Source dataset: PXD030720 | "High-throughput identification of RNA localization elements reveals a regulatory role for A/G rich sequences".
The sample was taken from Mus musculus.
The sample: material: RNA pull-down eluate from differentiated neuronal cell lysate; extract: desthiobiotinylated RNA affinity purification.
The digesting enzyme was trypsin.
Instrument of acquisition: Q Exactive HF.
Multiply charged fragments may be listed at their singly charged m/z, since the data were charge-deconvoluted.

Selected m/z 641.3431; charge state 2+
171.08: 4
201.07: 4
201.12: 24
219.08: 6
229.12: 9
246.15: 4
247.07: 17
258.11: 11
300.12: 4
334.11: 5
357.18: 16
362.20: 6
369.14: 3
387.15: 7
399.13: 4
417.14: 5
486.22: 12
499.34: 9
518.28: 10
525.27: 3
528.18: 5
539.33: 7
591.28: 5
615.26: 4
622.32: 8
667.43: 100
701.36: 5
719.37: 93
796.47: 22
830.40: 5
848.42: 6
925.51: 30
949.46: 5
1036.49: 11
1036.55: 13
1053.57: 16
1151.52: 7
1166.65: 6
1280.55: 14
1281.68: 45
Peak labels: y4 at 499.34, y6 +PA at 667.43, y7 +E at 796.47, y8 +E at 925.51, y9 +Q at 1053.57, y10 +L at 1166.65, b2 +DL at 229.12, b3 +Q at 357.18, b4 +E at 486.22, b5 +E at 615.26, y9-NH3 at 1036.55, y9-H2O++ at 518.28, a2 at 201.12, p at 1281.68, internal QE at 258.11, internal QEE-H2O at 369.14, internal QEE at 387.15
Candidate: DLQEEPAPVRK (99%)
Modified residues: none
Monoisotopic mass: 1280.6725 Da
Intensity explained: 59%
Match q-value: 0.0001
Source protein: Leucine-rich PPR motif-containing protein, mitochondrial (Lrpprc, Q6PB66)
Protein positions: 67-77
Taxon: Mus musculus